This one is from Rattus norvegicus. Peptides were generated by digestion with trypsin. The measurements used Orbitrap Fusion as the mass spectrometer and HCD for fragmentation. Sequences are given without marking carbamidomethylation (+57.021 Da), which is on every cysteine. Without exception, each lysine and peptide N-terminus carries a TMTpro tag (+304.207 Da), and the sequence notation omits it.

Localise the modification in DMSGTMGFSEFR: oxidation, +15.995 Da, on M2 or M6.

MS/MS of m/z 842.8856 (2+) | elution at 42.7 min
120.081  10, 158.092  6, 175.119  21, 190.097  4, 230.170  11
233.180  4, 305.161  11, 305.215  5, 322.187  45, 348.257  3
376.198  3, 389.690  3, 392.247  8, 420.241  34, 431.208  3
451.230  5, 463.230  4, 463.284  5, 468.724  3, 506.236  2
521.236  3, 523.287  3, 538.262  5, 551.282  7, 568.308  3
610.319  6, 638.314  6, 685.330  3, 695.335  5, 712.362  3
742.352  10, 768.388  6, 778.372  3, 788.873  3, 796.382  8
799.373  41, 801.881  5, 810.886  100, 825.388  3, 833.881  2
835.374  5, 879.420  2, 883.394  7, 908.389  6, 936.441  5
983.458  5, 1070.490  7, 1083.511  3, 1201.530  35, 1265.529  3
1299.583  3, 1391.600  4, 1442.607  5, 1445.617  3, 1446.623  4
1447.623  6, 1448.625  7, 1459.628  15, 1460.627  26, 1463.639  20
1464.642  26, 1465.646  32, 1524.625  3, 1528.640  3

Ion evidence (b(2) at 551.282, b(3) at 638.314 and b(5) at 796.382) fits M6, not M2. Answer: M6 (DMSGTM(ox)GFSEFR).

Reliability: near certain
Matched peaks: 175.119 -> y(1); 322.187 -> y(2); 451.230 -> y(3); 538.262 -> y(4); 685.330 -> y(5); 742.352 -> y(6); 1265.529 -> y(11); 420.241 -> b(1); 551.282 -> b(2); 638.314 -> b(3); 695.335 -> b(4); 796.382 -> b(5); 158.092 -> y(1)-NH3; 305.161 -> y(2)-NH3; 521.236 -> y(4)-NH3; 825.388 -> y(7)-CH4SO; 983.458 -> y(9)-CH4SO; 1070.490 -> y(10)-CH4SO; 1201.530 -> y(11)-CH4SO; 778.372 -> b(5)-H2O; 879.420 -> b(6)-CH4SO; 936.441 -> b(7)-CH4SO; 1083.511 -> b(8)-CH4SO; 1299.583 -> b(10)-CH4SO; 392.247 -> a(1); 523.287 -> a(2); 610.319 -> a(3); 768.388 -> a(5); 810.886 -> precursor-CH4SO++; 833.881 -> precursor-H2O++; 120.081 -> imm. F; 305.215 -> whole tag